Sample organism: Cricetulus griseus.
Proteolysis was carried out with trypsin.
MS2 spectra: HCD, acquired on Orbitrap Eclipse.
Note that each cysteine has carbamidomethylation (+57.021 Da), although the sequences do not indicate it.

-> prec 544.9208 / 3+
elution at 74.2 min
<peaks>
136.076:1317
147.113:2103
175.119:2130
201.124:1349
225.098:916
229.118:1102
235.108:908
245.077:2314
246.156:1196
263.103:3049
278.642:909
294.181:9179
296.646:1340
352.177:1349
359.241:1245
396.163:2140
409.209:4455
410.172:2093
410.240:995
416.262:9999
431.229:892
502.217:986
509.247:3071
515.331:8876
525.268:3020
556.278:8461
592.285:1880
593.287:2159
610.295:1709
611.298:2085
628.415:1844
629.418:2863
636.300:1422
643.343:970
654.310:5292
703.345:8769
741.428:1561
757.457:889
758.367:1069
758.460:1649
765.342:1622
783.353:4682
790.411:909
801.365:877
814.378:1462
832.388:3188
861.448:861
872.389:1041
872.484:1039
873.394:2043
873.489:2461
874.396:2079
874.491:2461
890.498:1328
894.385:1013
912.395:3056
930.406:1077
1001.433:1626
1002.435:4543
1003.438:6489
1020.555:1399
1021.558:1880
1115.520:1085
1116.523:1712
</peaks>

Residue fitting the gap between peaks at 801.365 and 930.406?
Measured gap 129.041 versus residue mass 129.043: a match to glutamate (E).

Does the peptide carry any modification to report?
No modifications to list.

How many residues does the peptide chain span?
The peptide is 13 residues long.

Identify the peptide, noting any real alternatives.
EGLKDEEEFFDFK
Confidence: secure
Other contenders: none

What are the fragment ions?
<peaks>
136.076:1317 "?"
147.113:2103 "y1"
175.119:2130 "?"
201.124:1349 "?"
225.098:916 "?"
229.118:1102 "?"
235.108:908 "?"
245.077:2314 "?"
246.156:1196 "?"
263.103:3049 "?"
278.642:909 "y4++"
294.181:9179 "y2"
296.646:1340 "?"
352.177:1349 "y5++"
359.241:1245 "?"
396.163:2140 "?"
409.209:4455 "y3"
410.172:2093 "internal FFD"
410.240:995 "b4-H2O"
416.262:9999 "?"
431.229:892 "?"
502.217:986 "internal KDEE"
509.247:3071 "?"
515.331:8876 "?"
525.268:3020 "b5-H2O"
556.278:8461 "y4"
592.285:1880 "?"
593.287:2159 "?"
610.295:1709 "?"
611.298:2085 "?"
628.415:1844 "?"
629.418:2863 "?"
636.300:1422 "?"
643.343:970 "?"
654.310:5292 "b6-H2O"
703.345:8769 "y5"
741.428:1561 "?"
757.457:889 "?"
758.367:1069 "?"
758.460:1649 "?"
765.342:1622 "?"
783.353:4682 "b7-H2O"
790.411:909 "?"
801.365:877 "b7"
814.378:1462 "y6-H2O"
832.388:3188 "y6"
861.448:861 "?"
872.389:1041 "?"
872.484:1039 "?"
873.394:2043 "?"
873.489:2461 "?"
874.396:2079 "?"
874.491:2461 "?"
890.498:1328 "?"
894.385:1013 "?"
912.395:3056 "b8-H2O"
930.406:1077 "b8"
1001.433:1626 "?"
1002.435:4543 "?"
1003.438:6489 "?"
1020.555:1399 "?"
1021.558:1880 "?"
1115.520:1085 "?"
1116.523:1712 "?"
</peaks>
Probable co-eluting peptide: HSGNITFDEIVGIAR, charge 3, m/z 543.62; its peaks: y1 175.119, b2 225.098, y2 246.156, y3 359.241, b4 396.163, y4 416.262, b5 509.247, y5 515.331, b6 610.295, y6 628.415, y7 757.457, b8 872.389, y8 872.484, b9 1001.433